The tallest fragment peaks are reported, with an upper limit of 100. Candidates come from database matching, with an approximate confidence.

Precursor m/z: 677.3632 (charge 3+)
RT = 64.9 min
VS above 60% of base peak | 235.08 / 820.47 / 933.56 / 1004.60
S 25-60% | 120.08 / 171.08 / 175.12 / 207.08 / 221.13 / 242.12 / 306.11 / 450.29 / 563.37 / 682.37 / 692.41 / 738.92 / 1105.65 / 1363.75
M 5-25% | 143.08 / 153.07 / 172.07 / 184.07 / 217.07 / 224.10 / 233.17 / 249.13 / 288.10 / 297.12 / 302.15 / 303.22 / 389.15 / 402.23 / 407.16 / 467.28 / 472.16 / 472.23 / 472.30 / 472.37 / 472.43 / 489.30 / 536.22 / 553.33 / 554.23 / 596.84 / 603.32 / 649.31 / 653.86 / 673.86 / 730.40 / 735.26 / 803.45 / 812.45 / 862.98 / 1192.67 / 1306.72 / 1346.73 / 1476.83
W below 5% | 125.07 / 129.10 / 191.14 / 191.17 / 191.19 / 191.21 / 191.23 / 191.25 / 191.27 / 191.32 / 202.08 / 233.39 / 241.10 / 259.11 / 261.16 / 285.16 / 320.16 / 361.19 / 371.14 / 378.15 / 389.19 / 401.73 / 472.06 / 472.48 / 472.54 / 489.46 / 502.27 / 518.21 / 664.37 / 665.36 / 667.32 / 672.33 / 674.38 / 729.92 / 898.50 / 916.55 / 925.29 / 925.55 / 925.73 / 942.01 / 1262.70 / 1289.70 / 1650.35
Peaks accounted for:
- F immonium, 120.08
- b2-CH4SO, 171.08
- int GN, 172.07
- y1, 175.12
- int NS-H2O, 184.07
- int NS, 202.08
- a2, 207.08
- b2-H2O, 217.07
- int TF-CO, 221.13
- int FI-CO, 233.17
- b2, 235.08
- int GNS-H2O, 241.10
- b3-CH4SO, 242.12
- int TF, 249.13
- int GNS, 259.11
- int FI, 261.16
- int IGN, 285.16
- b3-H2O, 288.10
- int ATF-H2O, 302.15
- y2, 303.22
- b3, 306.11
- int ATF, 320.16
- b4-H2O, 389.15
- y6-H2O^2, 401.73
- y6-NH3^2, 402.23
- b4, 407.16
- y3, 450.29
- y7^2, 467.28
- b5-H2O, 536.22
- y9^2, 553.33
- b5, 554.23
- y4, 563.37
- y10^2, 596.84
- b6-CH4SO, 603.32
- b6-H2O, 649.31
- y11^2, 653.86
- b6, 667.32
- y12-NH3^2, 673.86
- y12^2, 682.37
- y5, 692.41
- y13-H2O^2, 729.92
- y13-NH3^2, 730.40
- y13^2, 738.92
- y6-NH3, 803.45
- y14^2, 812.45
- y6, 820.47
- y15^2, 862.98
- y16^2, 898.50
- y7, 933.56
- y17^2, 942.01
- y8, 1004.60
- y9, 1105.65
- y10, 1192.67
- y11-NH3, 1289.70
- y11, 1306.72
- y12-NH3, 1346.73
- y12, 1363.75
- y13, 1476.83
Matches: {"M(+15.99)SATFIGNSTAIQELFKR": "90%"}
Mods: oxidation on M1 | Formula: C89H144N24O28S | Calculated mass: 2029.0303 Da | Share of listed intensity explained: 85% | Bond coverage: 17 of 17 | Measured neutral mass: 2029.068 Da

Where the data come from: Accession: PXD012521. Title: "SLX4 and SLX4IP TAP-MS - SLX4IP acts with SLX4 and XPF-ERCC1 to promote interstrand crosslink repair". Sample source (organism): Homo sapiens. The sample: strain: HEK293T; material: cells; treatment: mitomycin C; dose: 100 ng/ml; time: 24 h; extract: tandem affinity purification (streptavidin and S-protein beads). Proteins were digested with trypsin. Which instrument and fragmentation? Q Exactive and HCD.